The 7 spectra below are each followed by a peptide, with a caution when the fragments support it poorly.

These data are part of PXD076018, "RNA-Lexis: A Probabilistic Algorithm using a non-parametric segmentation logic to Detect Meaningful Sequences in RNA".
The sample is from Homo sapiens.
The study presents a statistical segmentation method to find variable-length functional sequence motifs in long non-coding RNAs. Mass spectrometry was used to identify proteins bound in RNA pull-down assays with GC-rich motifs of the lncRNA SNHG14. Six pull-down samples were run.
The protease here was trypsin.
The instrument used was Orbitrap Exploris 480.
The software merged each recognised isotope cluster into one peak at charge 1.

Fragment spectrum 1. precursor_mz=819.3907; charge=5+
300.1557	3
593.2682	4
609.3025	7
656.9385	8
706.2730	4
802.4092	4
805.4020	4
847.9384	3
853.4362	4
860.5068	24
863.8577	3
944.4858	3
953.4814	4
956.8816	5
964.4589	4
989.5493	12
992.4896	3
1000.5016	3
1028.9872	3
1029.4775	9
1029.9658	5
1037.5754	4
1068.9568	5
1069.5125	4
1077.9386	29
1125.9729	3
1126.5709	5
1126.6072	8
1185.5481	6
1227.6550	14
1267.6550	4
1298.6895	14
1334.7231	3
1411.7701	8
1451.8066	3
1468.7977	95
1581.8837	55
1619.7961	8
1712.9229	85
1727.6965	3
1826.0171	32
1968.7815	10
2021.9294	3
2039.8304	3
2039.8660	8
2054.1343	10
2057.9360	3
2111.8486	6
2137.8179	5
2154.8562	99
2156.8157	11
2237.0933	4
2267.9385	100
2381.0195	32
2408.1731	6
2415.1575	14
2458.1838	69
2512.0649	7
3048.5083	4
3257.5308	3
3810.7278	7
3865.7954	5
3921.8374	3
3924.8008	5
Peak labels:
m/z 860.5068: y7
m/z 989.5493: y8
m/z 1126.6072: y9
m/z 1227.6550: y10
m/z 1298.6895: y11
m/z 1411.7701: y12
m/z 1468.7977: y13
m/z 1581.8837: y14
m/z 1712.9229: y15
m/z 1826.0171: y16
m/z 2054.1343: y18
m/z 1968.7815: b17
m/z 656.9385: b17³⁺
m/z 2039.8304: b18
m/z 2154.8562: b19
m/z 1077.9386: b19²⁺
m/z 2267.9385: b20
m/z 2381.0195: b21
m/z 2512.0649: b22
m/z 2137.8179: b19-NH3
m/z 1125.9729: b20-NH3²⁺
m/z 300.1557: int. ADL
Putative peptide: [+43.0058]-AQPNHDPNTHHC[+57.0215]LC[+57.0215]GADADLIMLGLATHEPNFTIIR (35%)

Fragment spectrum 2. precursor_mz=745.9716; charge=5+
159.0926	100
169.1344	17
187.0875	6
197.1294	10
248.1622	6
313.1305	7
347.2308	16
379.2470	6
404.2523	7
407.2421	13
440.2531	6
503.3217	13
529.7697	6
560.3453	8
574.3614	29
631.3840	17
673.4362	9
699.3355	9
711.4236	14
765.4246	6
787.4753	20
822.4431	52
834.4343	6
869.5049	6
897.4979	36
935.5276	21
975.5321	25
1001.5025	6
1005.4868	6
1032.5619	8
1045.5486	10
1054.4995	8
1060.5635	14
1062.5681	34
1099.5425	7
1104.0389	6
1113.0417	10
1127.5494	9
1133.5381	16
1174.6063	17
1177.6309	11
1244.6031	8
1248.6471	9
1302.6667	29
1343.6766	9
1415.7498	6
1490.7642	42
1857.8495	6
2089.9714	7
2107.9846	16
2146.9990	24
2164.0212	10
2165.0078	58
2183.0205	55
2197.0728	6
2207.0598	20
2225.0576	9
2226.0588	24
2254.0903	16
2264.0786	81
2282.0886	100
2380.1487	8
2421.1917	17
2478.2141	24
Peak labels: -
Putative peptide: unassigned

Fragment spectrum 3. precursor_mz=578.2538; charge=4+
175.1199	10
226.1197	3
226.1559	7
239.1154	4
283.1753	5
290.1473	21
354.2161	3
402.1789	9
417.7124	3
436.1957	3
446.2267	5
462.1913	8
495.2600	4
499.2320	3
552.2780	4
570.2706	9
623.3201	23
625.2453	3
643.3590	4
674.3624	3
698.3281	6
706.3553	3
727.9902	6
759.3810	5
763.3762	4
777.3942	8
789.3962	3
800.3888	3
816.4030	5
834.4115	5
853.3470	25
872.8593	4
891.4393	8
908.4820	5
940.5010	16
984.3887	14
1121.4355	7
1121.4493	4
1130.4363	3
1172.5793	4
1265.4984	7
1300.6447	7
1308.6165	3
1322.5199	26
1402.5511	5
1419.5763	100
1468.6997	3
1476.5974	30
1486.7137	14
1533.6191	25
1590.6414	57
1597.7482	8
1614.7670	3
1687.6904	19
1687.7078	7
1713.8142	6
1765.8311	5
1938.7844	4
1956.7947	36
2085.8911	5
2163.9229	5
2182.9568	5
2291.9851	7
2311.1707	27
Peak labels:
m/z 175.1199: y1
m/z 290.1473: y2
m/z 462.1913: y4
m/z 853.3470: y8
m/z 984.3887: y9
m/z 1121.4493: y10
m/z 1265.4984: y12
m/z 1322.5199: y13
m/z 1419.5763: y14
m/z 1476.5974: y15
m/z 1533.6191: y16
m/z 1590.6414: y17
m/z 1687.6904: y18
m/z 872.8593: y19²⁺
m/z 1956.7947: y21
m/z 727.9902: y23³⁺
m/z 226.1197: b2
m/z 354.2161: b3
m/z 623.3201: b6
m/z 777.3942: b8
m/z 834.4115: b9
m/z 417.7124: b9²⁺
m/z 891.4393: b10
m/z 446.2267: b10²⁺
m/z 1402.5511: y14-NH3
m/z 1938.7844: y21-H2O
m/z 2163.9229: y23-H2O
m/z 759.3810: b8-H2O
m/z 816.4030: b9-H2O
m/z 1308.6165: b15-H2O
m/z 226.1559: int. PK
m/z 436.1957: int. PGGSH
m/z 495.2600: int. PKPDG
Putative peptide: [+57.0215]-APKPDGPGGGPGGSHMGGNYGDDR (85%)
Order not shown by the fragments: P4-D5, G13-S14, G17-Y20, G21-D22

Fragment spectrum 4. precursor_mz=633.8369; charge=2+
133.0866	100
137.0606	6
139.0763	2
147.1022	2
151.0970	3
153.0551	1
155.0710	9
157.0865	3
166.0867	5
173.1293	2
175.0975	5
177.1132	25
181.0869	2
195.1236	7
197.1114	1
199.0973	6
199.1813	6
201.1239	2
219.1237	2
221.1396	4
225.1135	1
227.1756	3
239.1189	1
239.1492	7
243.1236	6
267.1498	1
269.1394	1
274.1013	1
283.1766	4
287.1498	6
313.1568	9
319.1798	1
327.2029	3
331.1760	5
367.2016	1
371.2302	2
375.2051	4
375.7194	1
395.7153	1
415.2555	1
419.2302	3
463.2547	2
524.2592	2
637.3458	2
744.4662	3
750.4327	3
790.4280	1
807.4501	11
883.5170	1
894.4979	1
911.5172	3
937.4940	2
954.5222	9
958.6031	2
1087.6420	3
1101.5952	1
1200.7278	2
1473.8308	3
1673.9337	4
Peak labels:
m/z 166.0867: y1
m/z 313.1568: y2
m/z 239.1189: b2
m/z 524.2592: b5
m/z 637.3458: b6
m/z 319.1798: b6²⁺
m/z 750.4327: b7
m/z 375.7194: b7²⁺
m/z 807.4501: b8
m/z 954.5222: b9
m/z 1101.5952: b10
m/z 367.2016: b7-NH3²⁺
m/z 790.4280: b8-NH3
m/z 395.7153: b8-NH3²⁺
m/z 937.4940: b9-NH3
Putative peptide: HTGGK[+43.0058]ILGFFF (85%)
Order not shown by the fragments: H1-T2, G3-K5

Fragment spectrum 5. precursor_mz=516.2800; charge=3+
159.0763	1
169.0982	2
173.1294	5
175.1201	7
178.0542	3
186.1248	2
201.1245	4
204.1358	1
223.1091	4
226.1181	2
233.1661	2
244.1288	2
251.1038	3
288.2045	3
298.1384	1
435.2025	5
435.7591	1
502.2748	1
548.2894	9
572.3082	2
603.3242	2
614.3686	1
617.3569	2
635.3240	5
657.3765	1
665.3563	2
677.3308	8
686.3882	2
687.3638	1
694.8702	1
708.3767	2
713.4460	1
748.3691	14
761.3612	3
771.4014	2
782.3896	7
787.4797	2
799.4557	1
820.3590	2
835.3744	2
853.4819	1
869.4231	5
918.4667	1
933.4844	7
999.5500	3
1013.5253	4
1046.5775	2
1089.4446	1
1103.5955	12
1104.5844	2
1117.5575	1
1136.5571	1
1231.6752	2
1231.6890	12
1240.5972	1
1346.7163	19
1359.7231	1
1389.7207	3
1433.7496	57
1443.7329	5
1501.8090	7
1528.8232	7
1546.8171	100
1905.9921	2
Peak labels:
m/z 175.1201: y1
m/z 435.2025: y3
m/z 548.2894: y4
m/z 677.3308: y5
m/z 748.3691: y6
m/z 933.4844: y7
m/z 1046.5775: y8
m/z 1103.5955: y9
m/z 1231.6890: y10
m/z 1346.7163: y11
m/z 1433.7496: y12
m/z 201.1245: b2
m/z 435.7591: b8²⁺
m/z 999.5500: b9
m/z 665.3563: y11-NH3²⁺
m/z 708.3767: y12-H2O²⁺
m/z 298.1384: b3-H2O
m/z 853.4819: b8-NH3
m/z 173.1294: a2
m/z 186.1248: int. KG
m/z 244.1288: int. DK
Putative peptide: LSDKGLK[+57.0215]AELMER (90%)
Order not shown by the fragments: M11-E12

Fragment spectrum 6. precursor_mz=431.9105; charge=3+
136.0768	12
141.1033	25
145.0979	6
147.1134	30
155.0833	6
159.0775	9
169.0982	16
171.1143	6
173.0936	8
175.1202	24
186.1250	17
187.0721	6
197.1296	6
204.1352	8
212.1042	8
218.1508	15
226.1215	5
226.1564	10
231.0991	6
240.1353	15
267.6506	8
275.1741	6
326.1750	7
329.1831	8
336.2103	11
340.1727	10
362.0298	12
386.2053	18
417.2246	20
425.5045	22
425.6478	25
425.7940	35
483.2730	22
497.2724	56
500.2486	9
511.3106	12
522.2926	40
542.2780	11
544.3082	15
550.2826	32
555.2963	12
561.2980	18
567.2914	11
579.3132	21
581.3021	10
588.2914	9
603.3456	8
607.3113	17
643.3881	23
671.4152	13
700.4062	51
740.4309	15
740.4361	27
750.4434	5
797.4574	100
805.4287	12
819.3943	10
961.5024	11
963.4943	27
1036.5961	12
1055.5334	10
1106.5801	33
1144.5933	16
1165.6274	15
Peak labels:
m/z 147.1134: y1
m/z 218.1508: y2
m/z 603.3456: y5
m/z 700.4062: y6
m/z 797.4574: y7
m/z 483.2730: y9²⁺
m/z 1036.5961: y10
m/z 1165.6274: y11
m/z 329.1831: b3
m/z 497.2724: b5
m/z 386.2053: y3-H2O
m/z 240.1353: b2-H2O
Putative peptide: KEAPAPPKAE[+57.0215]AK (35%) or KEAPAPPK[+57.0215]AEAK (20%) or KEAPAPPKAEAK[+57.0215] (15%)
Same sequence; the site is what is uncertain.

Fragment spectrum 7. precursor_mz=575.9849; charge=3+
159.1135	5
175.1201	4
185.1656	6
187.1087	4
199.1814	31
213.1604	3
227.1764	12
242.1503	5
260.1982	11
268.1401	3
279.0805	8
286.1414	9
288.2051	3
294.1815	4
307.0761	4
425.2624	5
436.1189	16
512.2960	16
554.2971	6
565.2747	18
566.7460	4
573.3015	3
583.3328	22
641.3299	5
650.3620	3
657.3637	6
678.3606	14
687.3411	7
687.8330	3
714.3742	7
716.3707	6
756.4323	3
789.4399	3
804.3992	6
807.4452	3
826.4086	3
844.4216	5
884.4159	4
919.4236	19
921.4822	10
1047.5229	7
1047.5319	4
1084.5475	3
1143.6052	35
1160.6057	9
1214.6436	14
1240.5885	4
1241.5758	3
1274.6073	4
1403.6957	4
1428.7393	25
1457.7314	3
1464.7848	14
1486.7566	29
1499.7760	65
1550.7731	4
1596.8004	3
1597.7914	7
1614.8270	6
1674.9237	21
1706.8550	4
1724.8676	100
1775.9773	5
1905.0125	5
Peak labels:
m/z 260.1982: y2
m/z 1143.6052: y10
m/z 1214.6436: y11
m/z 657.3637: y12²⁺
m/z 1428.7393: y13
m/z 1499.7760: y14
m/z 227.1764: b2
m/z 199.1814: a2
m/z 286.1414: int. ADV
Putative peptide: LIADVAPSAIREN[+0.9840]DIK (70%)